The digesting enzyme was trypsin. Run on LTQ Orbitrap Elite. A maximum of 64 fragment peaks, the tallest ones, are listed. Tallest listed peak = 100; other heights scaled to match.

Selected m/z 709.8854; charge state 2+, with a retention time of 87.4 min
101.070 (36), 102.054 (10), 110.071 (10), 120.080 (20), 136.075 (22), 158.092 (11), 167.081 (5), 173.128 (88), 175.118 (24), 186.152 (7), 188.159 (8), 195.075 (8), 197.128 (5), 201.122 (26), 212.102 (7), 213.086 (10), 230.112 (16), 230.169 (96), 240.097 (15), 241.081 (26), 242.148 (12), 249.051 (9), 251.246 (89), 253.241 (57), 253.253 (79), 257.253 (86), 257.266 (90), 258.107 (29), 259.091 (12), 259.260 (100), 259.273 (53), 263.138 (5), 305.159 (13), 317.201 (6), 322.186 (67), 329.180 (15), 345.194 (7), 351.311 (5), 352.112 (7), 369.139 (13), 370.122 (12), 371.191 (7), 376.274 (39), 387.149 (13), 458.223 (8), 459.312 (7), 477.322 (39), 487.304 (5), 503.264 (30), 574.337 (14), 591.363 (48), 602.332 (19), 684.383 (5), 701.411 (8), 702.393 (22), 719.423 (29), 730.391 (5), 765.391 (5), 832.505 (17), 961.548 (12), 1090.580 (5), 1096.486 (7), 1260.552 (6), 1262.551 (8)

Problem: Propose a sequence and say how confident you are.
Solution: SLQEELQNTK(tmt)
Conf.: firm
Other contenders: nothing close

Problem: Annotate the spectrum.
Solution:
101.070: imm Q
102.054: imm E
173.128: a2
201.122: b2
230.169: whole tag
329.180: b3
369.139: internal QEE-H2O
371.191: internal LQE
376.274: y1
387.149: internal QEE
458.223: b4
459.312: y2-H2O
477.322: y2
574.337: y3-NH3
591.363: y3
701.411: y4-H2O
702.393: y4-NH3
719.423: y4
832.505: y5
961.548: y6
1090.580: y7

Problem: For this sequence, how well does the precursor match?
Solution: Calculation gives m/z 709.8881, hence an error of -3.7 ppm.

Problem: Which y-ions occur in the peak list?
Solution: y1, y2, y3, y4, y5, y6 and y7.